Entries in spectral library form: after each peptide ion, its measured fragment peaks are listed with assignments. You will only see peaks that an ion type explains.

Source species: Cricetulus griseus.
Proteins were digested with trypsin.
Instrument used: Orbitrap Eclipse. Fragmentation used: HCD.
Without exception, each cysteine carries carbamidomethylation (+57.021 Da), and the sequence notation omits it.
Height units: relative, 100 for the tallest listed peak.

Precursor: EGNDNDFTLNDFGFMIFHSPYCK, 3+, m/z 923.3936
<peaks>
215.139 <11> = int(TL)
230.077 <18> = int(ND)
283.103 <34> = b3-H2O
307.142 <26> = y2
398.130 <18> = b4-H2O
470.208 <11> = y3
567.259 <54> = y4
627.201 <25> = b6-H2O
628.188 <17> = b6-NH3
654.291 <44> = y5
693.814 <17> = y11++
767.356 <23> = y12++
791.345 <34> = y6
824.868 <16> = y13++
881.887 <47> = y14++
938.419 <100> = y7
979.940 <13> = y16-H2O++
988.952 <45> = y16++
1051.495 <35> = y8
1053.984 <14> = y17-NH3++
1062.491 <33> = y17++
1120.002 <17> = y18++
1182.541 <33> = y9
1329.615 <14> = y10
1386.630 <45> = y11
1533.718 <20> = y12
1648.721 <12> = y13
1762.787 <14> = y14
</peaks>
Confidence: 99%

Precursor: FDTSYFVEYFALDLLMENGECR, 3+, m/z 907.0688
<peaks>
201.123 <5> = int(VE-CO)
229.119 <9> = int(VE)
263.104 <10> = b2
300.155 <8> = int(ALD)
335.149 <12> = y2
364.149 <5> = b3
382.176 <5> = int(YFA)
433.172 <5> = b4-H2O
447.224 <7> = int(FALD)
521.213 <18> = y4
596.235 <6> = b5-H2O
635.254 <33> = y5
746.288 <6> = y6-H2O
747.272 <8> = y6-NH3
764.295 <58> = y6
842.372 <7> = b7-H2O
860.377 <9> = b7
878.316 <7> = y7-NH3
895.338 <100> = y7
989.424 <10> = b8
991.402 <5> = y8-NH3
1008.424 <48> = y8
1121.502 <12> = y9
1134.475 <5> = b9-H2O
1152.486 <13> = b9
1236.527 <26> = y10
1299.548 <6> = b10
1349.613 <11> = y11
1352.598 <6> = b11-H2O
1370.589 <7> = b11
1420.664 <8> = y12
1598.704 <7> = b13
1599.709 <8> = b13 M+1
</peaks>
Confidence: 99%